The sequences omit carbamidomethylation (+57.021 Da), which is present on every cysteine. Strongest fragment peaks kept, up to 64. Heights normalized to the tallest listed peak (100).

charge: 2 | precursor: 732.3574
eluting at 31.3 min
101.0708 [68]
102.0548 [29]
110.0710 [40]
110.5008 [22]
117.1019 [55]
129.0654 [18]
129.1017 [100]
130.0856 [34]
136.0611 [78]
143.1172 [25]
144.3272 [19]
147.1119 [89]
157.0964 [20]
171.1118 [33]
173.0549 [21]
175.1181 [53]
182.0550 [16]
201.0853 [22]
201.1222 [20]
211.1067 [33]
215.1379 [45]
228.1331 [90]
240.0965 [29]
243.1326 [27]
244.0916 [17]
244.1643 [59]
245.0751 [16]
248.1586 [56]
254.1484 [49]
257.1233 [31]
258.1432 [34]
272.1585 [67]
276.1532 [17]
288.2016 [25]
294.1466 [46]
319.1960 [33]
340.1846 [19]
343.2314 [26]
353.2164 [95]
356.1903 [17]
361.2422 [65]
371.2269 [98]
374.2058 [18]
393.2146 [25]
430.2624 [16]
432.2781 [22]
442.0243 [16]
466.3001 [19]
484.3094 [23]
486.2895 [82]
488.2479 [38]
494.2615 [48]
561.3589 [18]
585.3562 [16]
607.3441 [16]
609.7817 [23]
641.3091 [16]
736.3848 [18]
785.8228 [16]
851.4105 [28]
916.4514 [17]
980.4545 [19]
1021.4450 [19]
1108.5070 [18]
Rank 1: VQQQEDELTVM[Oxidation]K (firm)
Chemical formula: C60H102N16O24S
Calculated mass: 1462.6974 Da
Mass error: +2.0 ppm
Matched intensity: 32%
Cleavages seen: 10 of 11
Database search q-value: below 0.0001
Source protein: Echinoderm microtubule-associated protein-like 4 (LOC115597163, A0A671XXX1)
Species: Sparus aurata
Order not shown by the fragments: V1-Q2
Assigned peaks: 101.0708 immonium Q; 102.0548 immonium E; 129.1017 y1-H2O; 130.0856 y1-NH3; 147.1119 y1; 211.1067 b2-NH3; 228.1331 b2; 294.1466 y2; 356.1903 b3; 393.2146 y3; 430.2624 y4-CH4SO; 494.2615 y4; 607.3441 y5; 609.7817 y10-H2O^2+; 736.3848 y6; 851.4105 y7; 916.4514 y8-CH4SO; 980.4545 y8; 1108.5070 y9

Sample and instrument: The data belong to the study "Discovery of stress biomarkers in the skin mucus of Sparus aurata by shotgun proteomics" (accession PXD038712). The sample was sourced from Sparus aurata. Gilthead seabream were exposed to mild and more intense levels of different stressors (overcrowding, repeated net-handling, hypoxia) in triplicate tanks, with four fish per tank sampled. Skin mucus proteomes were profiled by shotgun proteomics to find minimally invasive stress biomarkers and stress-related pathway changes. Conditions of this sample: material: skin mucus; treatment: hypoxia. enzyme=trypsin. Instrument used: Q Exactive.